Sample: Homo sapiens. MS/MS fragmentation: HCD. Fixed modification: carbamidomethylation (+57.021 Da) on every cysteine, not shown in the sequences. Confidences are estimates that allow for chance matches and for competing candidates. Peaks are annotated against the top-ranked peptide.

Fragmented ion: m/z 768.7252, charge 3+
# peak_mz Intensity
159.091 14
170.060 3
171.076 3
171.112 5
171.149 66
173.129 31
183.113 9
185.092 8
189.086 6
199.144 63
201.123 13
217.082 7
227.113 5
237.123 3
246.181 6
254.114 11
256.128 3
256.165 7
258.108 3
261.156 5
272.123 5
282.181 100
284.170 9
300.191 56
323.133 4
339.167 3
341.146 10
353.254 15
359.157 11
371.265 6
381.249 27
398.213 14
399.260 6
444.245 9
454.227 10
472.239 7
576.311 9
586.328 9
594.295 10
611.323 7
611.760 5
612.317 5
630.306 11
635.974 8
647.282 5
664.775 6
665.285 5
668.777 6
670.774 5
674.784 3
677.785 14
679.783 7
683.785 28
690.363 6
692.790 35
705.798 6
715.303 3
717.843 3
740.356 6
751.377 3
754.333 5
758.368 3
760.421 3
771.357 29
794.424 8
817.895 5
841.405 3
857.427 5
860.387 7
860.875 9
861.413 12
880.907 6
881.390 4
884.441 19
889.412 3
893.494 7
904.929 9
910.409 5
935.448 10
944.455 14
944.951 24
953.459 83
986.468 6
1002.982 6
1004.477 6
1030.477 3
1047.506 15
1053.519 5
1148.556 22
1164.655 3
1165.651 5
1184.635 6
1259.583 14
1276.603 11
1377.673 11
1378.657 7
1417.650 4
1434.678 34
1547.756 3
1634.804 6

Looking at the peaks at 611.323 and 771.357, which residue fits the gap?
Gap: 160.034 | Match: cysteine (C) with carbamidomethylation | Residue mass: 160.031

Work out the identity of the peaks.
- 284.170: y(2) +HK
- 398.213: y(3) +N
- 611.323: y(5) +NV
- 771.357: y(6) +C
- 884.441: y(7) +I
- 1047.506: y(8) +Y
- 1148.556: y(9) +T
- 1276.603: y(10) +Q
- 1377.673: y(11) +T
- 1434.678: y(12) +G
- 717.843: y(12)++
- 1547.756: y(13) +L
- 1634.804: y(14) +S
- 817.895: y(14)++
- 861.413: y(15)++ +S
- 904.929: y(16)++ +S
- 953.459: y(17)++ +P
- 1002.982: y(18)++ +V
- 1053.519: y(19)++ +T
- 199.144: b(2) +VV
- 300.191: b(3) +T
- 399.260: b(4) +V
- 594.295: y(5)-NH3
- 754.333: y(6)-NH3
- 1030.477: y(8)-NH3
- 1259.583: y(10)-NH3
- 630.306: y(10)-NH3++
- 1417.650: y(12)-NH3
- 944.455: y(17)-H2O++
- 944.951: y(17)-NH3++
- 282.181: b(3)-H2O
- 381.249: b(4)-H2O
- 171.149: a(2)
- 371.265: a(4)
- 171.112: int(LG)
- 173.129: int(VT-CO)
- 183.113: int(VT-H2O)
- 185.092: int(PS)
- 201.123: int(VT)
- 254.114: int(PSS-H2O)
- 272.123: int(PSS)
- 359.157: int(PSSS)
- 472.239: int(PSSSL)

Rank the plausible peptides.
VVTVPSSSLGTQTYICNVNHK (almost certain, 99%)

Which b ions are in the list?
b2, b3 and b4.

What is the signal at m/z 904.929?
m/z 904.929 represents y(16)++, namely the last 16 residues (SSSLGTQTYICNVNHK), charge 2+.

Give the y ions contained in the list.
y2, y3, y5, y6, y7, y8, y9, y10, y11, y12, y13, y14, y15, y16, y17, y18 and y19.

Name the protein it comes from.
Immunoglobulin gamma-1 heavy chain (P0DOX5), residues 187 to 207 (shared; other genes: 1).